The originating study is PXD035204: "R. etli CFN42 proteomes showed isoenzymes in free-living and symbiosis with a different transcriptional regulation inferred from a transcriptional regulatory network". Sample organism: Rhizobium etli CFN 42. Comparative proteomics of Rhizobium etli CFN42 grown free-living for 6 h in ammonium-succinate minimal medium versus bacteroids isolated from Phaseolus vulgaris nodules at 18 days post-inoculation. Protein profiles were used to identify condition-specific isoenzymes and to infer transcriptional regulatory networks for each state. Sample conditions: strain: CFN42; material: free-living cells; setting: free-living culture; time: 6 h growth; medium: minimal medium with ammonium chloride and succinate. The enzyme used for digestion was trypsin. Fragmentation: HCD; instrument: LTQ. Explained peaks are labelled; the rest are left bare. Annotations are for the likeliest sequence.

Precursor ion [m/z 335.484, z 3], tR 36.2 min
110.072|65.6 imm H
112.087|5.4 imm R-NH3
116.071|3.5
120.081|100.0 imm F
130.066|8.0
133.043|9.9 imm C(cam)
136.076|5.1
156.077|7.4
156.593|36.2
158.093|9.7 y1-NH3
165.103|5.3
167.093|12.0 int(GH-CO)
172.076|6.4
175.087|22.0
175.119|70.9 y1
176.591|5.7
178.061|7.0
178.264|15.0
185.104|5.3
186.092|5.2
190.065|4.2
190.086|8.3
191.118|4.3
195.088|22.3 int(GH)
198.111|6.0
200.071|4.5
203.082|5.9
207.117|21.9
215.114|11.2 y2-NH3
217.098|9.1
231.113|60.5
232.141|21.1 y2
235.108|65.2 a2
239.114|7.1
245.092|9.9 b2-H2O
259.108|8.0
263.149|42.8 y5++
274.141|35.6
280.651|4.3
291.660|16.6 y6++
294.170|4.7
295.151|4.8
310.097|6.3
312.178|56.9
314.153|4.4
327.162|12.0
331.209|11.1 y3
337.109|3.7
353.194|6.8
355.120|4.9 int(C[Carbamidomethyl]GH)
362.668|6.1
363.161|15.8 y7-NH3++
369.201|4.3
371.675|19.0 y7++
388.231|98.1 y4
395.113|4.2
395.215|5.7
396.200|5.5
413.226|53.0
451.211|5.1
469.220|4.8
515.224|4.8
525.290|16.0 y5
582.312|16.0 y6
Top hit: DFC[Carbamidomethyl]GHGVGR (prob. 0.99)
Modifications: carbamidomethylation on C3
Formula: C41H61N15O13S
Backbone bonds with an ion: 7 of 8
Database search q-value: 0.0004
Source protein: Methionine aminopeptidase (map1, Q2K945)
Position in protein: 180-188
Taxon: Rhizobium etli
Observed mass: 1003.430 Da
Stretches of unproven order: D1-F2